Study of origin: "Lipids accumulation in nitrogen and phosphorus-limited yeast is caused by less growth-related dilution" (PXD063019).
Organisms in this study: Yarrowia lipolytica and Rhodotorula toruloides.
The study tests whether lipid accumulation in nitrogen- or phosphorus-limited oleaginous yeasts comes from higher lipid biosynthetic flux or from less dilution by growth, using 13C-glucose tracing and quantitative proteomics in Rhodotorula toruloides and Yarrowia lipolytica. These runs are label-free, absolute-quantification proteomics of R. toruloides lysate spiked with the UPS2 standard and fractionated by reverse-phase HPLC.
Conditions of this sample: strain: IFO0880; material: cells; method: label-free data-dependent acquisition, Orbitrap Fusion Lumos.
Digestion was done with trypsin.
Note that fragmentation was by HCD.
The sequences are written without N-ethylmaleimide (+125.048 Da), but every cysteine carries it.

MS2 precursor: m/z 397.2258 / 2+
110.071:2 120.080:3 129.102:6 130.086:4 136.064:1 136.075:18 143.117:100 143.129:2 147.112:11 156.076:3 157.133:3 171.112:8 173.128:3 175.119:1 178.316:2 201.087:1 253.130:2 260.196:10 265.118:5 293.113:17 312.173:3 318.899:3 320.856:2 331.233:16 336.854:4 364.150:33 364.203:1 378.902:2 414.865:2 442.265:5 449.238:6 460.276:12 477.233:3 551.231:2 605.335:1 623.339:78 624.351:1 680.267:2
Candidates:
1. GIYEAIK (confident)
PTMs: none | Intensity explained: 88% | Neutral mass: 792.437 Da
Explained peaks:
m/z 147.112: y1
m/z 260.196: y2
m/z 331.233: y3
m/z 460.276: y4
m/z 623.339: y5
m/z 312.173: y5++
m/z 171.112: b2
m/z 129.102: y1-H2O
m/z 130.086: y1-NH3
m/z 442.265: y4-H2O
m/z 143.117: a2
m/z 201.087: int. EA
m/z 265.118: int. YE-CO
m/z 293.113: int. YE
m/z 364.150: int. YEA
m/z 477.233: int. IYEA
m/z 136.075: imm. Y